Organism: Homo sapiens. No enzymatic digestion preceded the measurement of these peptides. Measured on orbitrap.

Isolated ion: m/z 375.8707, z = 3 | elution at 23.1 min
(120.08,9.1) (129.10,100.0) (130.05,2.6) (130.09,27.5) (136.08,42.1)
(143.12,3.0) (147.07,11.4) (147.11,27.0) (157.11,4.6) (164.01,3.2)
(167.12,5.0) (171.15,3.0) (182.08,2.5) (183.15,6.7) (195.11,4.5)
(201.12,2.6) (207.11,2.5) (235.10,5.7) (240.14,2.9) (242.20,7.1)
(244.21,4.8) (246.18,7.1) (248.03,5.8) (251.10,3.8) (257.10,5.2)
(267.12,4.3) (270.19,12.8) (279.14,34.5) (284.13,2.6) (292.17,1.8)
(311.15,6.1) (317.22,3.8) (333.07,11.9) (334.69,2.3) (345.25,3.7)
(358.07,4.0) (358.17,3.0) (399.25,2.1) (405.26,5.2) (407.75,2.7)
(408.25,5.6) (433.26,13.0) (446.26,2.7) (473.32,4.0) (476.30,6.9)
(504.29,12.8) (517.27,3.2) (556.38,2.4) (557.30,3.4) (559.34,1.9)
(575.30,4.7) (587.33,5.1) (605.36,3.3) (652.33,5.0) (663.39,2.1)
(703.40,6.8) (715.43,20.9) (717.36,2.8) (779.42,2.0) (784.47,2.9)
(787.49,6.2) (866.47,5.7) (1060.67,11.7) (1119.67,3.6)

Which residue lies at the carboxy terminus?
Lysine [K].

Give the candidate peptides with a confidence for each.
KMYKEEGLK
Estimated probability: 99%

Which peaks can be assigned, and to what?
y1: 147.11
y3: 317.22
y4: 446.26
y5: 575.30
y6: 703.40
y7: 866.47
y1-H2O: 129.10
y1-NH3: 130.09
y5-H2O: 557.30
immonium Y: 136.08
Apparently also in the isolation window: RIYAM[Oxidation]KVVK [z=3] - y2 246.18, b2 270.19, y3 345.25, b3 433.26, b4 504.29, b6 779.42